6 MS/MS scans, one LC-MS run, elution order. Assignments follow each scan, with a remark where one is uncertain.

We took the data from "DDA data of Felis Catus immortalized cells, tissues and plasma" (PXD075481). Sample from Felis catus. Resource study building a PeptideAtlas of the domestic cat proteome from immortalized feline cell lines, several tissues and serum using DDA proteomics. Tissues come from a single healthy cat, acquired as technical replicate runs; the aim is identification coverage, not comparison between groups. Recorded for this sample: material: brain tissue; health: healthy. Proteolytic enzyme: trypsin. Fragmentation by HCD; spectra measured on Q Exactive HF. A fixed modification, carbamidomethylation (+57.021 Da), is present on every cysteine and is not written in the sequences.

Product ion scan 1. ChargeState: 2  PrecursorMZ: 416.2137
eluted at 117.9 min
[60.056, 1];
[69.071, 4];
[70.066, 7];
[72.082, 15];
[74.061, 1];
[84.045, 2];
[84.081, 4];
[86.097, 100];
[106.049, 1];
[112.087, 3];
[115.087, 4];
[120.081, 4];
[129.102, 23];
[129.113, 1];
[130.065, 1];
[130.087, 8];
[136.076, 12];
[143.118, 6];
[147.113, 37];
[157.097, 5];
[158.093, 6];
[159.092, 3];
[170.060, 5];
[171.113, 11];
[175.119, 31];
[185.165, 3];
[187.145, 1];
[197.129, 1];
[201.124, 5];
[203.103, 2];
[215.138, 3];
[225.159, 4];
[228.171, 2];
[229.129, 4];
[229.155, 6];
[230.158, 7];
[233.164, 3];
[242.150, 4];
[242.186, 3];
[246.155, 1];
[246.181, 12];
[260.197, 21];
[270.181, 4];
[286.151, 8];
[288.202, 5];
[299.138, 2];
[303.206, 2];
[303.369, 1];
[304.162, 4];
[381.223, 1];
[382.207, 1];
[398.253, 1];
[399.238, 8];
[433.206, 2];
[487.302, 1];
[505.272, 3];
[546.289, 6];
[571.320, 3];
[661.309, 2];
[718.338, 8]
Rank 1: LGDLEER (0.50); or IGDIEER (0.50)
Ions assigned (first sequence):
[60.056, 1] <unassigned>;
[69.071, 4] <unassigned>;
[70.066, 7] <unassigned>;
[72.082, 15] <unassigned>;
[74.061, 1] <unassigned>;
[84.045, 2] <imm. E-H2O>;
[84.081, 4] <unassigned>;
[86.097, 100] <imm. L/I>;
[106.049, 1] <unassigned>;
[112.087, 3] <imm. R-NH3>;
[115.087, 4] <unassigned>;
[120.081, 4] <unassigned>;
[129.102, 23] <unassigned>;
[129.113, 1] <imm. R>;
[130.065, 1] <unassigned>;
[130.087, 8] <unassigned>;
[136.076, 12] <unassigned>;
[143.118, 6] <a2>;
[147.113, 37] <unassigned>;
[157.097, 5] <unassigned>;
[158.093, 6] <y1-NH3>;
[159.092, 3] <unassigned>;
[170.060, 5] <unassigned>;
[171.113, 11] <b2>;
[175.119, 31] <y1>;
[185.165, 3] <unassigned>;
[187.145, 1] <unassigned>;
[197.129, 1] <unassigned>;
[201.124, 5] <unassigned>;
[203.103, 2] <unassigned>;
[215.138, 3] <unassigned>;
[225.159, 4] <unassigned>;
[228.171, 2] <unassigned>;
[229.129, 4] <unassigned>;
[229.155, 6] <unassigned>;
[230.158, 7] <unassigned>;
[233.164, 3] <unassigned>;
[242.150, 4] <unassigned>;
[242.186, 3] <unassigned>;
[246.155, 1] <unassigned>;
[246.181, 12] <unassigned>;
[260.197, 21] <unassigned>;
[270.181, 4] <unassigned>;
[286.151, 8] <y2-H2O>;
[288.202, 5] <unassigned>;
[299.138, 2] <unassigned>;
[303.206, 2] <unassigned>;
[303.369, 1] <unassigned>;
[304.162, 4] <y2>;
[381.223, 1] <unassigned>;
[382.207, 1] <unassigned>;
[398.253, 1] <unassigned>;
[399.238, 8] <unassigned>;
[433.206, 2] <y3>;
[487.302, 1] <unassigned>;
[505.272, 3] <unassigned>;
[546.289, 6] <y4>;
[571.320, 3] <unassigned>;
[661.309, 2] <unassigned>;
[718.338, 8] <y6>

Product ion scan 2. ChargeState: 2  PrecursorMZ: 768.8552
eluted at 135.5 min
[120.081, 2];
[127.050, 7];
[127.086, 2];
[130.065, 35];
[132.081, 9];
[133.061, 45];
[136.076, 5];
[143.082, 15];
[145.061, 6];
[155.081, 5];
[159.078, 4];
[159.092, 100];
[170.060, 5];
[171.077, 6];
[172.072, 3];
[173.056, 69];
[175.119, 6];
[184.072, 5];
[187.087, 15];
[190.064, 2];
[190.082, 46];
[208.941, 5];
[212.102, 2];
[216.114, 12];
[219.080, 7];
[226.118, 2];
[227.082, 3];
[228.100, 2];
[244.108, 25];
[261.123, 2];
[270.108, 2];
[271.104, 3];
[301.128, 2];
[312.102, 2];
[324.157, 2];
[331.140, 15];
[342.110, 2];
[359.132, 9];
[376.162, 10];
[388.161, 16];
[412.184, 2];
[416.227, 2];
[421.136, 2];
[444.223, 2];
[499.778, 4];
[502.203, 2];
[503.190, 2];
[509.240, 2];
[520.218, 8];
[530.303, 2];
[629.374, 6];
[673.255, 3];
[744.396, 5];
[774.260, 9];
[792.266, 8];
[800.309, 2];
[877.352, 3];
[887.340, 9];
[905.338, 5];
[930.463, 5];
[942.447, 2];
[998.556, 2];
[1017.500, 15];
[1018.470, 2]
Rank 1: SMSDVSADDVQNLR (0.90)
Formula: C60H101N19O26S | Intensity explained: 8%
Ions assigned:
[120.081, 2] <unassigned>;
[127.050, 7] <unassigned>;
[127.086, 2] <unassigned>;
[130.065, 35] <unassigned>;
[132.081, 9] <unassigned>;
[133.061, 45] <unassigned>;
[136.076, 5] <unassigned>;
[143.082, 15] <unassigned>;
[145.061, 6] <unassigned>;
[155.081, 5] <unassigned>;
[159.078, 4] <unassigned>;
[159.092, 100] <unassigned>;
[170.060, 5] <unassigned>;
[171.077, 6] <unassigned>;
[172.072, 3] <unassigned>;
[173.056, 69] <unassigned>;
[175.119, 6] <y1>;
[184.072, 5] <unassigned>;
[187.087, 15] <unassigned>;
[190.064, 2] <unassigned>;
[190.082, 46] <unassigned>;
[208.941, 5] <unassigned>;
[212.102, 2] <unassigned>;
[216.114, 12] <unassigned>;
[219.080, 7] <b2>;
[226.118, 2] <unassigned>;
[227.082, 3] <unassigned>;
[228.100, 2] <unassigned>;
[244.108, 25] <unassigned>;
[261.123, 2] <unassigned>;
[270.108, 2] <unassigned>;
[271.104, 3] <unassigned>;
[301.128, 2] <unassigned>;
[312.102, 2] <unassigned>;
[324.157, 2] <unassigned>;
[331.140, 15] <unassigned>;
[342.110, 2] <unassigned>;
[359.132, 9] <unassigned>;
[376.162, 10] <unassigned>;
[388.161, 16] <unassigned>;
[412.184, 2] <unassigned>;
[416.227, 2] <unassigned>;
[421.136, 2] <b4>;
[444.223, 2] <unassigned>;
[499.778, 4] <unassigned>;
[502.203, 2] <b5-H2O>;
[503.190, 2] <unassigned>;
[509.240, 2] <unassigned>;
[520.218, 8] <unassigned>;
[530.303, 2] <y4>;
[629.374, 6] <y5>;
[673.255, 3] <unassigned>;
[744.396, 5] <y6>;
[774.260, 9] <unassigned>;
[792.266, 8] <unassigned>;
[800.309, 2] <unassigned>;
[877.352, 3] <unassigned>;
[887.340, 9] <unassigned>;
[905.338, 5] <unassigned>;
[930.463, 5] <y8>;
[942.447, 2] <unassigned>;
[998.556, 2] <unassigned>;
[1017.500, 15] <y9>;
[1018.470, 2] <unassigned>

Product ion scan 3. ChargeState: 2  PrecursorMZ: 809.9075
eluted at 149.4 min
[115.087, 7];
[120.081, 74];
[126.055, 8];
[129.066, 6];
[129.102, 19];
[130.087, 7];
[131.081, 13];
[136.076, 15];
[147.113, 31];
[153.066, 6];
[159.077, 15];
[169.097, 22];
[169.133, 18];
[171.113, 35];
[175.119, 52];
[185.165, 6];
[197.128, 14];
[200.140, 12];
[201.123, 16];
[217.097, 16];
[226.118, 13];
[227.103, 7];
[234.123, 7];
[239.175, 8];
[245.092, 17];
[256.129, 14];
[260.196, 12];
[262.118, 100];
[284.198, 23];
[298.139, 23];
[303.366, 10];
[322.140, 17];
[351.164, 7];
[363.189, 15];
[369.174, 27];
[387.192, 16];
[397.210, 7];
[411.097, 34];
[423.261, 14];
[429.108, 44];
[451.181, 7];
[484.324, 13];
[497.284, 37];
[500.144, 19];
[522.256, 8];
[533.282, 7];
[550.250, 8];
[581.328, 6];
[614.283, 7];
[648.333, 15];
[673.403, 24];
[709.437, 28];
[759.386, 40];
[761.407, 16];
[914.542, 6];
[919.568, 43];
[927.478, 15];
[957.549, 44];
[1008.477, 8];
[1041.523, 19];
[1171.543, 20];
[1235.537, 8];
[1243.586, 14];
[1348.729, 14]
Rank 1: SAEDSSQQISALVQR (0.65); or VALVYGQM(+15.99)NEPPGAR with an M+1 precursor (0.10)
Ions assigned (first sequence):
[115.087, 7] <unassigned>;
[120.081, 74] <unassigned>;
[126.055, 8] <unassigned>;
[129.066, 6] <unassigned>;
[129.102, 19] <unassigned>;
[130.087, 7] <unassigned>;
[131.081, 13] <a2>;
[136.076, 15] <unassigned>;
[147.113, 31] <unassigned>;
[153.066, 6] <unassigned>;
[159.077, 15] <b2>;
[169.097, 22] <unassigned>;
[169.133, 18] <unassigned>;
[171.113, 35] <unassigned>;
[175.119, 52] <y1>;
[185.165, 6] <unassigned>;
[197.128, 14] <unassigned>;
[200.140, 12] <unassigned>;
[201.123, 16] <unassigned>;
[217.097, 16] <unassigned>;
[226.118, 13] <unassigned>;
[227.103, 7] <unassigned>;
[234.123, 7] <unassigned>;
[239.175, 8] <unassigned>;
[245.092, 17] <unassigned>;
[256.129, 14] <unassigned>;
[260.196, 12] <unassigned>;
[262.118, 100] <unassigned>;
[284.198, 23] <unassigned>;
[298.139, 23] <unassigned>;
[303.366, 10] <unassigned>;
[322.140, 17] <unassigned>;
[351.164, 7] <unassigned>;
[363.189, 15] <unassigned>;
[369.174, 27] <unassigned>;
[387.192, 16] <unassigned>;
[397.210, 7] <unassigned>;
[411.097, 34] <unassigned>;
[423.261, 14] <unassigned>;
[429.108, 44] <unassigned>;
[451.181, 7] <unassigned>;
[484.324, 13] <unassigned>;
[497.284, 37] <unassigned>;
[500.144, 19] <unassigned>;
[522.256, 8] <unassigned>;
[533.282, 7] <unassigned>;
[550.250, 8] <unassigned>;
[581.328, 6] <unassigned>;
[614.283, 7] <unassigned>;
[648.333, 15] <unassigned>;
[673.403, 24] <y6>;
[709.437, 28] <unassigned>;
[759.386, 40] <unassigned>;
[761.407, 16] <unassigned>;
[914.542, 6] <y8>;
[919.568, 43] <unassigned>;
[927.478, 15] <unassigned>;
[957.549, 44] <unassigned>;
[1008.477, 8] <unassigned>;
[1041.523, 19] <unassigned>;
[1171.543, 20] <unassigned>;
[1235.537, 8] <unassigned>;
[1243.586, 14] <unassigned>;
[1348.729, 14] <unassigned>

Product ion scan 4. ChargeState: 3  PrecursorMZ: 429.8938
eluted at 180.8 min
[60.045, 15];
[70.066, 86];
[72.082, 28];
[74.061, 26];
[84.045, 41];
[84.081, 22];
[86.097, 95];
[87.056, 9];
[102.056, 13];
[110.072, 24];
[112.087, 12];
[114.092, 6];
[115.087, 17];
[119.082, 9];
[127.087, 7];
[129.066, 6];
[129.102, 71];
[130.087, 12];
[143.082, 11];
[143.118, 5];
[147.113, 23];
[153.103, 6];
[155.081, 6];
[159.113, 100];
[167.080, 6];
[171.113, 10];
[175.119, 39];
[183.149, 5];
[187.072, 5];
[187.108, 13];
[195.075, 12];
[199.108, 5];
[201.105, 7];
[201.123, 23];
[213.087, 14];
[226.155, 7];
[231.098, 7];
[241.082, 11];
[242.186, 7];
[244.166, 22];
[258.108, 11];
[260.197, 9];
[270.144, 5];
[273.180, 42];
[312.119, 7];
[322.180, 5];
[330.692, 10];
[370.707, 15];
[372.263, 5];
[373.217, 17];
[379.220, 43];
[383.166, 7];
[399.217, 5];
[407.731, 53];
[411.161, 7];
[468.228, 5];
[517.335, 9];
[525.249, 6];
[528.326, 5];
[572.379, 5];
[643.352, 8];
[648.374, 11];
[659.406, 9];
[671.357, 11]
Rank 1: EEAADLSSLKPK (0.90)
Formula: C55H94N14O21 | Intensity explained: 42%
Ions assigned:
[60.045, 15] <imm. S>;
[70.066, 86] <imm. P>;
[72.082, 28] <unassigned>;
[74.061, 26] <y1^2+>;
[84.045, 41] <imm. E-H2O>;
[84.081, 22] <imm. K-NH3>;
[86.097, 95] <imm. L/I>;
[87.056, 9] <unassigned>;
[102.056, 13] <a1>;
[110.072, 24] <unassigned>;
[112.087, 12] <unassigned>;
[114.092, 6] <unassigned>;
[115.087, 17] <unassigned>;
[119.082, 9] <unassigned>;
[127.087, 7] <unassigned>;
[129.066, 6] <unassigned>;
[129.102, 71] <y1-H2O>;
[130.087, 12] <y1-NH3>;
[143.082, 11] <unassigned>;
[143.118, 5] <unassigned>;
[147.113, 23] <y1>;
[153.103, 6] <unassigned>;
[155.081, 6] <unassigned>;
[159.113, 100] <unassigned>;
[167.080, 6] <unassigned>;
[171.113, 10] <unassigned>;
[175.119, 39] <unassigned>;
[183.149, 5] <unassigned>;
[187.072, 5] <unassigned>;
[187.108, 13] <unassigned>;
[195.075, 12] <unassigned>;
[199.108, 5] <unassigned>;
[201.105, 7] <unassigned>;
[201.123, 23] <unassigned>;
[213.087, 14] <unassigned>;
[226.155, 7] <y2-H2O>;
[231.098, 7] <a2>;
[241.082, 11] <b2-H2O>;
[242.186, 7] <unassigned>;
[244.166, 22] <y2>;
[258.108, 11] <internal AAD>;
[260.197, 9] <unassigned>;
[270.144, 5] <unassigned>;
[273.180, 42] <unassigned>;
[312.119, 7] <b3-H2O>;
[322.180, 5] <unassigned>;
[330.692, 10] <unassigned>;
[370.707, 15] <unassigned>;
[372.263, 5] <y3>;
[373.217, 17] <unassigned>;
[379.220, 43] <unassigned>;
[383.166, 7] <unassigned>;
[399.217, 5] <unassigned>;
[407.731, 53] <unassigned>;
[411.161, 7] <unassigned>;
[468.228, 5] <unassigned>;
[517.335, 9] <unassigned>;
[525.249, 6] <unassigned>;
[528.326, 5] <unassigned>;
[572.379, 5] <y5>;
[643.352, 8] <unassigned>;
[648.374, 11] <unassigned>;
[659.406, 9] <y6>;
[671.357, 11] <unassigned>

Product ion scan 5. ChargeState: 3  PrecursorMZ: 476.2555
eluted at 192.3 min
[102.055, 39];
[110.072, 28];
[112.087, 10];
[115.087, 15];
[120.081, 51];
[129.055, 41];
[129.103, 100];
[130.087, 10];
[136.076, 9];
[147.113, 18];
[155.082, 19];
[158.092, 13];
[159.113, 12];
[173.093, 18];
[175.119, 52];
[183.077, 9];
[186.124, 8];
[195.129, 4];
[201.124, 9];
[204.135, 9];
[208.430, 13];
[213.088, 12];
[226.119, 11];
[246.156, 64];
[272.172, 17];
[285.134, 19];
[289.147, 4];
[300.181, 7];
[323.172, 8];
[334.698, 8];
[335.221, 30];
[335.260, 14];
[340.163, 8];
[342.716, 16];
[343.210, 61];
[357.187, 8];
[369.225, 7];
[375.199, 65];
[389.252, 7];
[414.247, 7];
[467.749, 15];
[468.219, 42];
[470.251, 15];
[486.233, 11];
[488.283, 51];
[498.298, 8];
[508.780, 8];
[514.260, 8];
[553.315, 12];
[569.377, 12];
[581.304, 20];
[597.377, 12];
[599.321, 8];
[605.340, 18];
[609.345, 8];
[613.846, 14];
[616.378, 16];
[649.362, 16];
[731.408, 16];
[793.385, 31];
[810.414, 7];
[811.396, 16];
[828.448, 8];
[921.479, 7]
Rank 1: EAERLPDKIEAR (0.99)
Formula: C60H103N19O21 | Intensity explained: 47%
Ions assigned:
[102.055, 39] <a1>;
[110.072, 28] <unassigned>;
[112.087, 10] <imm. R-NH3>;
[115.087, 15] <unassigned>;
[120.081, 51] <unassigned>;
[129.055, 41] <unassigned>;
[129.103, 100] <unassigned>;
[130.087, 10] <unassigned>;
[136.076, 9] <unassigned>;
[147.113, 18] <unassigned>;
[155.082, 19] <unassigned>;
[158.092, 13] <y1-NH3>;
[159.113, 12] <unassigned>;
[173.093, 18] <a2>;
[175.119, 52] <y1>;
[183.077, 9] <b2-H2O>;
[186.124, 8] <unassigned>;
[195.129, 4] <unassigned>;
[201.124, 9] <unassigned>;
[204.135, 9] <unassigned>;
[208.430, 13] <unassigned>;
[213.088, 12] <internal PD>;
[226.119, 11] <unassigned>;
[246.156, 64] <y2>;
[272.172, 17] <unassigned>;
[285.134, 19] <unassigned>;
[289.147, 4] <unassigned>;
[300.181, 7] <y5-NH3^2+>;
[323.172, 8] <unassigned>;
[334.698, 8] <unassigned>;
[335.221, 30] <unassigned>;
[335.260, 14] <unassigned>;
[340.163, 8] <unassigned>;
[342.716, 16] <unassigned>;
[343.210, 61] <unassigned>;
[357.187, 8] <y3-H2O>;
[369.225, 7] <unassigned>;
[375.199, 65] <y3>;
[389.252, 7] <unassigned>;
[414.247, 7] <unassigned>;
[467.749, 15] <unassigned>;
[468.219, 42] <b4-H2O>;
[470.251, 15] <b8^2+>;
[486.233, 11] <b4>;
[488.283, 51] <y4>;
[498.298, 8] <unassigned>;
[508.780, 8] <unassigned>;
[514.260, 8] <unassigned>;
[553.315, 12] <unassigned>;
[569.377, 12] <unassigned>;
[581.304, 20] <b5-H2O>;
[597.377, 12] <unassigned>;
[599.321, 8] <b5>;
[605.340, 18] <y10-NH3^2+>;
[609.345, 8] <unassigned>;
[613.846, 14] <y10^2+>;
[616.378, 16] <y5>;
[649.362, 16] <y11^2+>;
[731.408, 16] <y6>;
[793.385, 31] <b7-H2O>;
[810.414, 7] <unassigned>;
[811.396, 16] <b7>;
[828.448, 8] <y7>;
[921.479, 7] <b8-H2O>

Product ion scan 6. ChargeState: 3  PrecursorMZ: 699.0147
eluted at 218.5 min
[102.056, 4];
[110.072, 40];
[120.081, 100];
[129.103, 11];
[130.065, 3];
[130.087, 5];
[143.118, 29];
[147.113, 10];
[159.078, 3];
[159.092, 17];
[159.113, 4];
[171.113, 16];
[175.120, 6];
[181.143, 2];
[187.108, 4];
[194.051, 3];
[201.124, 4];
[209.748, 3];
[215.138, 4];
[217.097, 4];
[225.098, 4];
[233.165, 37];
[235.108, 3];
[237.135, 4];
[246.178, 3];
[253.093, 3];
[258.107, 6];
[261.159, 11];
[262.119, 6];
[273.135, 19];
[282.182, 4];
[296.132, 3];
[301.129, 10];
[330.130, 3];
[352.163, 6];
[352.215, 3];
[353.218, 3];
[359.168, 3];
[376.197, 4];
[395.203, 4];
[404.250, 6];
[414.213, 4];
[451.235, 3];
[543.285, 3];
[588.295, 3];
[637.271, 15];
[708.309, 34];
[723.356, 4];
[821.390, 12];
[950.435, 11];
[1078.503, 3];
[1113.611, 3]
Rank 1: GILSVVDDFAQEIATCNSR (0.90)
Formula: C88H143N25O32S | Intensity explained: 51%
Ions assigned:
[102.056, 4] <imm. E>;
[110.072, 40] <unassigned>;
[120.081, 100] <imm. F>;
[129.103, 11] <unassigned>;
[130.065, 3] <unassigned>;
[130.087, 5] <unassigned>;
[143.118, 29] <a2>;
[147.113, 10] <unassigned>;
[159.078, 3] <unassigned>;
[159.092, 17] <unassigned>;
[159.113, 4] <internal SV-CO>;
[171.113, 16] <b2>;
[175.120, 6] <y1>;
[181.143, 2] <unassigned>;
[187.108, 4] <internal SV>;
[194.051, 3] <unassigned>;
[201.124, 4] <internal LS>;
[209.748, 3] <unassigned>;
[215.138, 4] <unassigned>;
[217.097, 4] <unassigned>;
[225.098, 4] <unassigned>;
[233.165, 37] <unassigned>;
[235.108, 3] <unassigned>;
[237.135, 4] <unassigned>;
[246.178, 3] <unassigned>;
[253.093, 3] <unassigned>;
[258.107, 6] <internal QE>;
[261.159, 11] <unassigned>;
[262.119, 6] <unassigned>;
[273.135, 19] <unassigned>;
[282.182, 4] <unassigned>;
[296.132, 3] <unassigned>;
[301.129, 10] <unassigned>;
[330.130, 3] <internal VDD>;
[352.163, 6] <unassigned>;
[352.215, 3] <unassigned>;
[353.218, 3] <b4-H2O>;
[359.168, 3] <y3-NH3>;
[376.197, 4] <y3>;
[395.203, 4] <unassigned>;
[404.250, 6] <unassigned>;
[414.213, 4] <unassigned>;
[451.235, 3] <unassigned>;
[543.285, 3] <unassigned>;
[588.295, 3] <unassigned>;
[637.271, 15] <y5>;
[708.309, 34] <y6>;
[723.356, 4] <unassigned>;
[821.390, 12] <y7>;
[950.435, 11] <y8>;
[1078.503, 3] <y9>;
[1113.611, 3] <unassigned>